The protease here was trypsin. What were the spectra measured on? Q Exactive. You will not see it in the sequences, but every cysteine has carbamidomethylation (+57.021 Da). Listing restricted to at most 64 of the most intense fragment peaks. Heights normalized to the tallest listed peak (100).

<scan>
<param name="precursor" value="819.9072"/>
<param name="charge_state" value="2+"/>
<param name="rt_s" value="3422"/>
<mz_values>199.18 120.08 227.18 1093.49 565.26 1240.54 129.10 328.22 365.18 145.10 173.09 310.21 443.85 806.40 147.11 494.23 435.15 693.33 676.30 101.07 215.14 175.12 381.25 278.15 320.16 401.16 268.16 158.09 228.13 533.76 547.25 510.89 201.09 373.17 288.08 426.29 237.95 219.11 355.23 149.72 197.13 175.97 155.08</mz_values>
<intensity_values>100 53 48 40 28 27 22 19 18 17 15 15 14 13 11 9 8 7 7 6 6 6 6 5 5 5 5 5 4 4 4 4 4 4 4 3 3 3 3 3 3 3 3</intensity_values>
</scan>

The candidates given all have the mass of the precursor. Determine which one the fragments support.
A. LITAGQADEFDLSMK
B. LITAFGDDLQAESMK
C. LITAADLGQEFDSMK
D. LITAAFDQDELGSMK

Answer: B
Matched b and y ions by option: 6 for A, 12 for B, 6 for C and 6 for D.

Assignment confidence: confident
Peak identities:
imm. Q: 101.07
imm. F: 120.08
y1-H2O: 129.10
int(TA-CO): 145.10
y1: 147.11
int(TA-H2O): 155.08
int(TA): 173.09
int(IT-H2O): 197.13
a2: 199.18
int(AE): 201.09
int(IT): 215.14
int(AF): 219.11
b2: 227.18
y2: 278.15
int(GDD): 288.08
b3-H2O: 310.21
int(TAF): 320.16
b3: 328.22
y3: 365.18
b4-H2O: 381.25
int(GDDL): 401.16
int(FGDD): 435.15
y4: 494.23
y10^2+: 547.25
y5: 565.26
y6-NH3: 676.30
y6: 693.33
y7: 806.40
y10: 1093.49
y11: 1240.54